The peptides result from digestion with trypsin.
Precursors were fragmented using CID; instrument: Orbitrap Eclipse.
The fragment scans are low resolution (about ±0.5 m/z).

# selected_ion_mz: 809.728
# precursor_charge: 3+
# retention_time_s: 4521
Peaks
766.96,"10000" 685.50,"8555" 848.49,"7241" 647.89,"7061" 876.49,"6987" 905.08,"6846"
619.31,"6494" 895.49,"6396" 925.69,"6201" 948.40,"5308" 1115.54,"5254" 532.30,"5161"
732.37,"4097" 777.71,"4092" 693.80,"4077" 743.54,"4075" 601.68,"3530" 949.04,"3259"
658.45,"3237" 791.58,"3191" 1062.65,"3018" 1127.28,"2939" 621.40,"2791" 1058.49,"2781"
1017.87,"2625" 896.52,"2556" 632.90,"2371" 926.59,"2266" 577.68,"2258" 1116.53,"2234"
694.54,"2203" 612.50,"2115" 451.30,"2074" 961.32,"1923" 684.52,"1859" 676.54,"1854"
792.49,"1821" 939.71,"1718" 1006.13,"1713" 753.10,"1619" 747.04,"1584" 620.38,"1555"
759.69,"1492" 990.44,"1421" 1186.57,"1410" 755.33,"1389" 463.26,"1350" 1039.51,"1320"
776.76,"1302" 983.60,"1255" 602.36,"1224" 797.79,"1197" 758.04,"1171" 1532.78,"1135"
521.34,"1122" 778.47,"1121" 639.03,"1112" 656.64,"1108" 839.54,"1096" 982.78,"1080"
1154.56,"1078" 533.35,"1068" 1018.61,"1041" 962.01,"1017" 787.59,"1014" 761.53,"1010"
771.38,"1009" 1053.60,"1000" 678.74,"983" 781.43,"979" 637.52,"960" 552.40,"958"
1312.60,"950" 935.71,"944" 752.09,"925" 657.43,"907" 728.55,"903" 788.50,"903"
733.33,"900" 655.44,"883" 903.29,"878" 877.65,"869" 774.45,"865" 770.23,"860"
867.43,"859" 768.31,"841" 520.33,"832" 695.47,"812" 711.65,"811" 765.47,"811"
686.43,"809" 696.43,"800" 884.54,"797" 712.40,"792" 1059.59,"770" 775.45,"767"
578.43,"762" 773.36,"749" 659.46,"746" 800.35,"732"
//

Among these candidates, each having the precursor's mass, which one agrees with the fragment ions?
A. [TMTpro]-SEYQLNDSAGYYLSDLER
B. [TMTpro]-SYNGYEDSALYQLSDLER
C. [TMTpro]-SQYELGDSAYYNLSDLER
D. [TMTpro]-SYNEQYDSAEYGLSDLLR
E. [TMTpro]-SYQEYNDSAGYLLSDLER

Choice A, [TMTpro]-SEYQLNDSAGYYLSDLER.

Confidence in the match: 99%
Ions assigned: {"521.34": "b2", "532.30": "y4", "533.35": "y4 isotope", "619.31": "y5", "620.38": "y5 isotope", "637.52": "y11++", "647.89": "b9-H2O++", "685.50": "b10++", "732.37": "y6", "733.33": "y6 isotope", "752.09": "y13++", "758.04": "b11-H2O++", "766.96": "b11++", "800.35": "y14-NH3++", "839.54": "b12-H2O++", "848.49": "b12++", "895.49": "y7", "896.52": "y7 isotope", "905.08": "b13++", "948.40": "b14++", "1006.13": "b15++", "1018.61": "y17++", "1039.51": "b6", "1058.49": "y8", "1059.59": "y8 isotope", "1062.65": "b16++", "1115.54": "y9", "1116.53": "y9 isotope", "1127.28": "b17++", "1154.56": "b7", "1186.57": "y10", "1312.60": "b9", "1532.78": "b11"}